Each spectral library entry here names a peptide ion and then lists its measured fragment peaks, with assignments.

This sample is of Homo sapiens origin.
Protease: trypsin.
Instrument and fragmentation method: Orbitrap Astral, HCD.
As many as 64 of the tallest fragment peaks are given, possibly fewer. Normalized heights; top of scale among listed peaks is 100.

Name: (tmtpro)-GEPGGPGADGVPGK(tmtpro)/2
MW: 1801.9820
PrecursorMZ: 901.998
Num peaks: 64
212.103 8 PGG internal
230.170 16
244.127 3
297.199 4
305.214 5 intact tag
335.171 8
348.255 3
356.195 3
376.230 4
388.286 6
398.164 3 PGADG internal
437.215 4 PGGPGA internal
451.318 4 y1
463.283 19 a2
477.207 3
482.758 4
491.277 25 b2
491.766 4
492.287 5
503.230 3
508.337 4 y2
522.774 4
540.243 4
552.237 6
560.413 3
576.297 3
591.254 4
604.391 4
605.392 100 y3
606.286 4
618.185 4
633.296 4
645.354 3 b4
670.332 6
672.226 3
680.333 7
702.373 16 b5
704.464 4 y4
708.330 6
712.341 3
770.392 5
794.357 3
856.446 7 b7
899.504 3
979.487 3
993.597 3
1008.495 6
1015.161 6
1037.459 3
1042.519 21 b9
1088.056 3
1100.544 5
1104.967 3
1170.602 18 a11
1198.601 12 b11
1226.474 4
1303.104 5
1336.503 4
1533.723 3
1588.713 4
1608.721 4
1624.843 4
1642.843 3
1645.879 3
Probability correct: 99%

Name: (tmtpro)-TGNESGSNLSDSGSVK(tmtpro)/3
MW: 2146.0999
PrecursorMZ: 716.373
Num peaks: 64
141.101 7
145.060 7 SG internal
200.140 6
202.081 10 SN internal
203.066 8 SD internal
214.081 7
226.119 6
230.171 6
241.093 5
242.076 4
244.092 4 NE internal
289.167 6
325.114 4
328.124 4
353.688 7
365.689 7
370.678 5
379.684 12
388.196 10
388.288 6
397.205 10
406.264 11 b1
407.702 7
408.195 6
416.209 6
416.709 12
434.293 4 y1-17
446.226 5
450.319 8
451.224 6
451.319 100 y1
463.286 9 b2
476.716 4
508.239 6
508.731 6
542.272 4
550.387 35 y2
556.759 4
558.776 5
574.285 6
577.325 32 b3
582.794 29
617.311 4
637.420 16 y3
678.373 9 a4
694.440 18 y4
706.367 32 b4
726.423 7
746.840 4
781.476 20 y5
793.401 20 b5
832.410 9 b6-18
833.395 6 b6-17
839.893 9
850.420 20 b6
896.500 13 y6
919.446 14 b7-18
937.454 11 b7
965.519 6 y7-18
983.534 16 y7
1023.508 8 a8
1034.472 9 b8-17
1051.498 37 b8
1164.588 5 b9
Probability correct: 99%

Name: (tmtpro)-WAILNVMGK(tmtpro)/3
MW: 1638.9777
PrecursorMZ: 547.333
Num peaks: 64
120.081 29
138.200 5
166.101 12
167.080 10
187.623 13
213.087 17
225.143 13
228.135 17
282.182 27
290.113 6
305.214 11 intact tag
363.166 6
375.237 8
390.302 6
417.383 14
418.297 39
426.234 7
433.271 14
450.202 5
451.317 7 y1
452.321 12
461.306 11
463.302 8 a1
491.290 13 b1
507.336 7
508.343 8 y2
519.344 24
523.370 7
534.334 12 a2
562.330 42 b2
574.400 8
583.274 10
623.366 6
639.382 69 y3
655.140 100
663.341 11
667.428 9
675.412 29 b3
676.382 9
698.216 36
701.457 7
702.308 11
707.453 13
713.430 6
720.440 23 y4-18
731.915 34
735.425 36
771.435 6
788.499 26 b4
790.486 5
797.525 9
798.429 20
846.789 20
901.546 5
902.539 14 b5
919.334 64
926.913 21
938.542 8
961.680 56
986.702 32
1001.604 5 b6
1024.515 8
1054.782 41
1189.666 7 b8
Probability correct: 99%

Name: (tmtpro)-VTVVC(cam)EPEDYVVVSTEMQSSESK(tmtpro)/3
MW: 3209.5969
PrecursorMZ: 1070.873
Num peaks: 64
121.028 13
136.074 6 immonium Y
138.055 11
159.091 10
168.065 21
199.143 10
204.086 15
221.642 11
290.080 9
314.133 7
342.130 55 PED internal
346.173 7
366.141 7
378.166 7 DYV internal
382.724 11
404.284 8 b1
428.745 9
451.318 29 y1
472.253 6
505.193 28 PEDY internal
538.351 38 y2
585.329 7
604.397 24 b3
611.283 7
616.225 17
633.306 7
667.394 10 y3
703.469 43 b4
712.684 20
727.708 19
744.132 17
748.865 10
754.425 17 y4
784.887 8
787.888 7
794.055 22
825.448 7
841.470 20 y5
842.454 8
847.937 9
861.899 23
863.500 26 b5
902.438 6
964.549 7 a6
965.961 14
991.561 8
992.537 100 b6
993.555 8
994.548 10
1021.838 20
1027.842 12
1065.452 6
1066.852 10
1082.450 7
1100.554 22 y7
1292.528 9
1313.627 9 y9-17
1330.646 11 y9
1364.257 9
1368.271 8
1377.663 12
1418.268 14
1522.783 7
1595.776 7 b11
Probability correct: 99%